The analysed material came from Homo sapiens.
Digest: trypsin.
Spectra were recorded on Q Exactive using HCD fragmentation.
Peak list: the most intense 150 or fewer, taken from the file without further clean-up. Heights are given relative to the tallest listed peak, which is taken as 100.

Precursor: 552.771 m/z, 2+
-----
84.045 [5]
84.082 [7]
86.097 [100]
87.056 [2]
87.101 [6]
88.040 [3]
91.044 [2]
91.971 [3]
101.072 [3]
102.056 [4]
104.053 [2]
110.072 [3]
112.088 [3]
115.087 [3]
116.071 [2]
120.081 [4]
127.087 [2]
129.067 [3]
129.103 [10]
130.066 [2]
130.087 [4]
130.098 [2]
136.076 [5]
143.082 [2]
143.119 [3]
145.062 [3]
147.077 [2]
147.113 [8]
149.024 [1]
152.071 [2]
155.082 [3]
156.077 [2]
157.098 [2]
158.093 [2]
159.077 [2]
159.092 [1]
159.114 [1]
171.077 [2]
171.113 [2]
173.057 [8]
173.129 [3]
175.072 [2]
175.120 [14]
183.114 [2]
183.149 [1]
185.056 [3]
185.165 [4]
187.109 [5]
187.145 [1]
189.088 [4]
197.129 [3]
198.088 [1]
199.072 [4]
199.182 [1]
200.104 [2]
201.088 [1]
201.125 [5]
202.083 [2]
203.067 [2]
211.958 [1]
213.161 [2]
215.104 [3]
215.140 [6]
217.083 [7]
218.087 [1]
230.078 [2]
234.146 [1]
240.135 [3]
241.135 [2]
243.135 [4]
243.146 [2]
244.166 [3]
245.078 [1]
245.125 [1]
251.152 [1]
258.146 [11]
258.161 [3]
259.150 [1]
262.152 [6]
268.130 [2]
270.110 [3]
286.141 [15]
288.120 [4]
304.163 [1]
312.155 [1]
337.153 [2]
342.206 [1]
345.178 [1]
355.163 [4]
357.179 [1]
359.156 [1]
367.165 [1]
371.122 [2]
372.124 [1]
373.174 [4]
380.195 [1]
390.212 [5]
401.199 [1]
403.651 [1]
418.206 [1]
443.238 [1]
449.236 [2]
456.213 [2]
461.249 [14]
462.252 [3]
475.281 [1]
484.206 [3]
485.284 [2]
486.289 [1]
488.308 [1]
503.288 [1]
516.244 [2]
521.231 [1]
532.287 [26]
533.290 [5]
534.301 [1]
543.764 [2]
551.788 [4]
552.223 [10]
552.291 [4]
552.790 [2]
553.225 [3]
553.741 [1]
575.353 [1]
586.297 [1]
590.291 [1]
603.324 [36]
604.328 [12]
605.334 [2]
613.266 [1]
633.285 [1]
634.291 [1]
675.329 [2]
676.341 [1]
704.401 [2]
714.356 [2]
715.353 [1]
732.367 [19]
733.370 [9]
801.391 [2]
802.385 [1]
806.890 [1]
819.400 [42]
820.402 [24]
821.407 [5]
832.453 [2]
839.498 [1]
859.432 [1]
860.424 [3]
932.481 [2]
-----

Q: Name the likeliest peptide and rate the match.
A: {"DGLSEAAAQSR": 0.99}

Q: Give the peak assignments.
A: 175.120 = y1, 262.152 = y2, 390.212 = y3, 461.249 = y4, 532.287 = y5, 603.324 = y6, 732.367 = y7, 819.400 = y8, 932.481 = y9, 173.057 = b2, 286.141 = b3, 373.174 = b4, 158.093 = y1-17, 245.125 = y2-17, 443.238 = y4-18, 586.297 = y6-17, 714.356 = y7-18, 801.391 = y8-18, 401.199 = y8-18^2, 268.130 = b3-18, 355.163 = b4-18, 484.206 = b5-18, 88.040 = a1, 145.062 = a2, 258.146 = a3, 345.178 = a4, 543.764 = parent-18^2, 115.087 = int(AA-28), 143.082 = int(AA), 143.119 = int(GL-28), 171.113 = int(GL), 173.129 = int(LS-28), 183.114 = int(LS-18), 189.088 = int(SE-28), 199.072 = int(SE-18), 200.104 = int(AQ), 201.088 = int(EA), 201.125 = int(LS), 217.083 = int(SE), 270.110 = int(SEA-18), 288.120 = int(SEA), 359.156 = int(SEAA), 84.045 = E-18 immonium, 86.097 = L/I immonium, 101.072 = Q immonium, 102.056 = E immonium, 112.088 = R-17 immonium, 87.101 = L/I immonium iso1, 218.087 = int(SE) iso1, 259.150 = a3 iso1, 462.252 = y4 iso1, 533.290 = y5 iso1, 604.328 = y6 iso1, 605.334 = y6 iso2, 715.353 = y7-18 iso1, 733.370 = y7 iso1, 820.402 = y8 iso1, 821.407 = y8 iso2

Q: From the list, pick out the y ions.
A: y1, y2, y3, y4, y5, y6, y7, y8 and y9.

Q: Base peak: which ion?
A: The peak at m/z 86.097 is L/I immonium: the immonium ion of leucine or isoleucine.

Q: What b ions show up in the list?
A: b2, b3 and b4.